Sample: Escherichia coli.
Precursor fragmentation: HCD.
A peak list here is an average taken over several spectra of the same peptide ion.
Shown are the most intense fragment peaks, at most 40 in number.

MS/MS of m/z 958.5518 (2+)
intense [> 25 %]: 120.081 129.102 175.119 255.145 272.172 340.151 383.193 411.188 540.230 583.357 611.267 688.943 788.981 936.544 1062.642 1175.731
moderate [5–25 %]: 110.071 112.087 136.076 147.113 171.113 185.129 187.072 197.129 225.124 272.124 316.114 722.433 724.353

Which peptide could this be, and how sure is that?
Q(-17.03)LDAEALINLLRPLTPR (confidence 99%)

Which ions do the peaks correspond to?
175.12 is y1, 272.17 is y2, 583.36 is y5, 688.94 is y12^2, 788.98 is y14^2, 225.12 is b2, 340.15 is b3, 411.19 is b4, 540.23 is b5, 611.27 is b6, 724.35 is b7, 255.15 is y2-NH3, 722.43 is y6-NH3, 1062.64 is y9-NH3, 1175.73 is y10-NH3, 197.13 is a2, 383.19 is a4, 185.13 is AL internal, 187.07 is DA internal, 272.12 is AEA internal, 316.11 is DAE internal, 112.09 is Imm-R-NH3

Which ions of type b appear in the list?
b2, b3, b4, b5, b6 and b7.

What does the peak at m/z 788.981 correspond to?
The ion observed at m/z 788.981 is y14^2. It represents the last 14 residues (AEALINLLRPLTPR), charge 2+.

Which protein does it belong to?
Sulfite reductase [NADPH] flavoprotein alpha-component (cysJ, P38038), residues 370 to 386.

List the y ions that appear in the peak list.
y1, y2, y5, y12 and y14.